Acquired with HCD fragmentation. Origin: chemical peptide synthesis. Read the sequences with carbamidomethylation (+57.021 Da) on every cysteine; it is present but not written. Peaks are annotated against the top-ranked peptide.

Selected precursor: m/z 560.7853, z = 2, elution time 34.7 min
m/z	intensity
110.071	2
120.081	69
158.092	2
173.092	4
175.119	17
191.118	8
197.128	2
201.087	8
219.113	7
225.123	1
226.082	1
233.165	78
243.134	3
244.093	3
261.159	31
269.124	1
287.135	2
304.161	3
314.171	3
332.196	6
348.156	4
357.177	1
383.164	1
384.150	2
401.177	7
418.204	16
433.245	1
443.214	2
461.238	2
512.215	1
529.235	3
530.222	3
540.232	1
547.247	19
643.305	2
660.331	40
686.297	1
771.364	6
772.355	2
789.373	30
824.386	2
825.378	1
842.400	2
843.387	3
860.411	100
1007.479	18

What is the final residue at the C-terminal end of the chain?
R = arginine.

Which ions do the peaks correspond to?
175.12 (y1), 304.16 (y2), 418.20 (y3), 547.25 (y4), 660.33 (y5), 789.37 (y6), 860.41 (y7), 1007.48 (y8), 261.16 (b2), 332.20 (b3), 461.24 (b4), 158.09 (y1-NH3), 287.14 (y2-NH3), 401.18 (y3-NH3), 529.24 (y4-H2O), 530.22 (y4-NH3), 643.31 (y5-NH3), 771.36 (y6-H2O), 842.40 (y7-H2O), 843.39 (y7-NH3), 233.17 (a2), 433.25 (a4), 173.09 (int. AE-CO), 191.12 (int. FA-CO), 201.09 (int. AE), 219.11 (int. FA), 225.12 (int. EL-H2O), 226.08 (int. EN-H2O), 243.13 (int. EL), 244.09 (int. EN), 314.17 (int. AEL), 348.16 (int. FAE), 357.18 (int. LEN), 443.21 (int. AELE), 120.08 (Imm-F)

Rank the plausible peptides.
LFAELENER
Estimated probability: 99%

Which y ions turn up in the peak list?
y1, y2, y3, y4, y5, y6, y7 and y8.